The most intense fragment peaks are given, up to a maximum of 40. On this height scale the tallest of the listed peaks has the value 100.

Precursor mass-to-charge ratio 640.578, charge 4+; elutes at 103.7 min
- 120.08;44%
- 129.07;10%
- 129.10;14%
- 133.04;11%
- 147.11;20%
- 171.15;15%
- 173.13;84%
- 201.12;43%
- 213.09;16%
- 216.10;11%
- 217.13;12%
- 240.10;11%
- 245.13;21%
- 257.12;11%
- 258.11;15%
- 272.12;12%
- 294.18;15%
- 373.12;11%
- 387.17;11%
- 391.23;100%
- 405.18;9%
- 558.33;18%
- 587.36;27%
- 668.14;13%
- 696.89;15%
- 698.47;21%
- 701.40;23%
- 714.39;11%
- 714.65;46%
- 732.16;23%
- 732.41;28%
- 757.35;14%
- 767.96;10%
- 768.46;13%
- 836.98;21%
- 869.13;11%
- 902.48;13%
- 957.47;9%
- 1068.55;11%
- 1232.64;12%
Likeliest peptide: SISQGLQNEIQEFQQQNPVPFK (0.90)
Modified residues: none
Molecular formula: C113H175N31O37
Bond coverage: 9 of 21
Protein: m7GpppN-mRNA hydrolase (LOC113493800, A0A7E5VH31)
Organism: Trichoplusia ni
Observed mass: 2558.283 Da
Peak labels: 120.08 -> imm F, 129.10 -> y1-H2O, 147.11 -> y1, 173.13 -> a2, 201.12 -> b2, 216.10 -> int SQ, 217.13 -> int PF-CO, 240.10 -> int QE-H2O, 245.13 -> int PF, 257.12 -> int QQ, 258.11 -> int QE, 294.18 -> y2, 387.17 -> int QEF-H2O, 391.23 -> y3, 405.18 -> int QEF, 587.36 -> y5, 701.40 -> y6, 714.39 -> b7, 957.47 -> b9, 1068.55 -> y9-NH3, 1232.64 -> y10

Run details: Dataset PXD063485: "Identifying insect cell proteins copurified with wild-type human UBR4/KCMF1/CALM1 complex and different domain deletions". Sample source (organism): Trichoplusia ni. Experimental condition: strain: High Five cells; material: purified recombinant human UBR4/KCMF1/CALM1 complex with copurified insect proteins; extract: HisTrap affinity and size-exclusion purification. Digested with trypsin. Instrument = Orbitrap Exploris 480; fragmentation = HCD.